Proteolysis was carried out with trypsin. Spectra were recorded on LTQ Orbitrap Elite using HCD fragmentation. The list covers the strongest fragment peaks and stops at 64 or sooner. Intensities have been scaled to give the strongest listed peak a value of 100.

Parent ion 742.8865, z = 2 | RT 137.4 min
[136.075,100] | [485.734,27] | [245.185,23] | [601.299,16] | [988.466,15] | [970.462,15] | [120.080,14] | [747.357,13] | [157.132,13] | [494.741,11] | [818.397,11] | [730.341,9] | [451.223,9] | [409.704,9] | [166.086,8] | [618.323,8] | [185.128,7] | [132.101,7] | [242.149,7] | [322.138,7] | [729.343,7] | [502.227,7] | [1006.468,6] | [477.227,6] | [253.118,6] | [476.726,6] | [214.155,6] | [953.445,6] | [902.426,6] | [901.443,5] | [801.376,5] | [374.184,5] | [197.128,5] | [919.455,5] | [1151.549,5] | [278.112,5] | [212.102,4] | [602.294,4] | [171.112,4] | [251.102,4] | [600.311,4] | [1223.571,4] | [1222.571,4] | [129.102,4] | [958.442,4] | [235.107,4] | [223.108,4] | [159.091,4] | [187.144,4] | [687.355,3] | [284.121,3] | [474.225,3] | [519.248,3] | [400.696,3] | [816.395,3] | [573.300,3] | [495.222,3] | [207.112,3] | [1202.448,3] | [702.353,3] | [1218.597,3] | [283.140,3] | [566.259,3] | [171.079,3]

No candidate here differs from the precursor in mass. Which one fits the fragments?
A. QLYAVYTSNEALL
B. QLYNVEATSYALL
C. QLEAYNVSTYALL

B, namely QLYNVEATSYALL. Compare the matched b and y ions: 3 for A, 9 for B and 5 for C.

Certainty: almost certain
Assignments: {"132.10": "y1", "245.19": "y2", "242.15": "b2", "519.25": "b4", "618.32": "b5", "747.36": "b6", "818.40": "b7", "919.46": "b8", "1006.47": "b9", "502.23": "b4-NH3", "600.31": "b5-H2O", "601.30": "b5-NH3", "729.34": "b6-H2O", "730.34": "b6-NH3", "801.38": "b7-NH3", "901.44": "b8-H2O", "902.43": "b8-NH3", "988.47": "b9-H2O", "1151.55": "b10-H2O", "1222.57": "b11-H2O", "1223.57": "b11-NH3", "214.16": "a2", "157.13": "int(AL-CO)", "185.13": "int(AL)", "207.11": "int(YA-CO)", "223.11": "int(SY-CO)", "235.11": "int(YA)", "251.10": "int(SY)", "278.11": "int(YN)", "322.14": "int(SYA)", "136.08": "immonium Y"}